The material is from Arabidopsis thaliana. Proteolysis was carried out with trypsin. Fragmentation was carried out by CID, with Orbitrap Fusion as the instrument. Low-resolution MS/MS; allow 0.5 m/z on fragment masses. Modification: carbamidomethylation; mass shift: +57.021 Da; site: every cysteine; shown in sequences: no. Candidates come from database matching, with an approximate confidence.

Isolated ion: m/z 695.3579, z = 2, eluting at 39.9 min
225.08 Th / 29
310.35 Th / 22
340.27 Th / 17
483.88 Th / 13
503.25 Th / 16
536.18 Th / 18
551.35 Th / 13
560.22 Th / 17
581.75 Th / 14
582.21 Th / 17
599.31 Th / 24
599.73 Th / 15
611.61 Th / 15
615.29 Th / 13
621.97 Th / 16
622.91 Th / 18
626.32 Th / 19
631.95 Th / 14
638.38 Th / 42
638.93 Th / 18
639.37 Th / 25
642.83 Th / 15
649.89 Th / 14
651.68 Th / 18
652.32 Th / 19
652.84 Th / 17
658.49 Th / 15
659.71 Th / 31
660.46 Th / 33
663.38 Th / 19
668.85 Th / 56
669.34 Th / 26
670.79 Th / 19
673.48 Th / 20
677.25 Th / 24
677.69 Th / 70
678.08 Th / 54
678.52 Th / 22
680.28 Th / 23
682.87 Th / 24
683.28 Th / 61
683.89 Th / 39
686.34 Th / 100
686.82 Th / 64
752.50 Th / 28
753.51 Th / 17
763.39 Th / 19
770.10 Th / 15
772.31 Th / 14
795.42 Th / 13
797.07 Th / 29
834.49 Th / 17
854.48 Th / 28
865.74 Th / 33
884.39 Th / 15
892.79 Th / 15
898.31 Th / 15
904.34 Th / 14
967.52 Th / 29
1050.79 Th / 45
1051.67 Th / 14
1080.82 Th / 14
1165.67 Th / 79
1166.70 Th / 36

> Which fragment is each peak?
310.35 [y2 +YK], 752.50 [y6], 865.74 [y7 +I], 1050.79 [y9 +GQ], 1165.67 [y10 +D], 225.08 [b2 +SH], 340.27 [b3 +D], 638.38 [b6 +GQI], 854.48 [b8 +TD], 967.52 [b9 +I], 686.34 [precursor-H2O^2], 753.51 [y6 isotope], 1051.67 [y9 isotope], 1166.70 [y10 isotope]

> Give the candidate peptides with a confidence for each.
SHDGQITDIIYK
Match probability: 99%
Not ruled out: none close

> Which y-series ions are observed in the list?
y2, y6, y7, y9 and y10.

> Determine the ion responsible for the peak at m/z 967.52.
What appears at m/z 967.52 is b9, namely the first 9 residues (SHDGQITDI), charge 1+.

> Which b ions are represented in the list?
b2, b3, b6, b8 and b9.